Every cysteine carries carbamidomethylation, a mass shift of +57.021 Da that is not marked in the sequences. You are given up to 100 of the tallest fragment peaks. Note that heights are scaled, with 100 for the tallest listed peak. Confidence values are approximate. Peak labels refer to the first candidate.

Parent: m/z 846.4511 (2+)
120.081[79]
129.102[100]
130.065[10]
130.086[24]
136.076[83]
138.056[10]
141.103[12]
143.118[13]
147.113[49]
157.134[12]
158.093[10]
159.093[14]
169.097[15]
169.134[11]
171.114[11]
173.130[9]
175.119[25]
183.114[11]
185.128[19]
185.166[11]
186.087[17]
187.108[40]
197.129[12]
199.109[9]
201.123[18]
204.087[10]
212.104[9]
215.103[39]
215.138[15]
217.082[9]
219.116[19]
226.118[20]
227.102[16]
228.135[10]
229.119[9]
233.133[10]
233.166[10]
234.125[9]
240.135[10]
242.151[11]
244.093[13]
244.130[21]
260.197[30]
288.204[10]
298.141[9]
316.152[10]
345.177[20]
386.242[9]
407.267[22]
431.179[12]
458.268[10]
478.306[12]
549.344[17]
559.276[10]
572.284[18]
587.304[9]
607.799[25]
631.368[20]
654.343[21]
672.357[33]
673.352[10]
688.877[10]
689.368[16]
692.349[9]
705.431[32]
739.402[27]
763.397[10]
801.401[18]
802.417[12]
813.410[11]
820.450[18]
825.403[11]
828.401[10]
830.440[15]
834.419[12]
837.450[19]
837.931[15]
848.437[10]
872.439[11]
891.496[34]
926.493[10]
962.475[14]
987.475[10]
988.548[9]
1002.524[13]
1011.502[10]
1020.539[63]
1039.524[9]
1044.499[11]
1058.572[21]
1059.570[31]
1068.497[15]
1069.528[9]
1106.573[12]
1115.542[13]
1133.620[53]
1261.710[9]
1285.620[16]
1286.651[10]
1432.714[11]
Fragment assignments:
147.113  y1 +K
260.197  y2 +I
407.267  y3 +F
478.306  y4 +A
549.344  y5 +A
705.431  y7 +GV
820.450  y8 +D
891.496  y9 +A
1020.539  y10 +E
1133.620  y11 +L
1261.710  y12 +K
631.368  y12^2
688.877  y13^2 +D
739.402  y14^2 +T
215.103  b2 +DV
316.152  b3 +T
431.179  b4 +D
559.276  b5 +K
672.357  b6 +L
801.401  b7 +E
872.439  b8 +A
987.475  b9 +D
1044.499  b10 +G
572.284  b11^2 +V
607.799  b12^2 +A
1285.620  b13 +A
1432.714  b14 +F
129.102  y1-H2O
130.086  y1-NH3
1002.524  y10-H2O
298.141  b3-H2O
654.343  b6-H2O
187.108  a2
837.450  prec-H2O^2
837.931  prec-NH3^2
143.118  int VA-CO
171.114  int VA
173.130  int VT-CO
183.114  int VT-H2O
201.123  int VT
217.082  int TD
228.135  int GVA
242.151  int VAA
244.093  int ADG
244.130  int DK
345.177  int TDK
120.081  immonium F
ID: DVTDKLEADGVAAFIK
ID confidence: probable
Molecular formula: C75H122N18O26
Calculated mass: 1690.8778 Da
Precursor error: +5.8 ppm
Explained intensity: 60%
Backbone bonds with an ion: 14 of 15
Neutral mass: 1690.888 Da
Stretches of unproven order: D1-V2

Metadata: Proteins were digested with trypsin.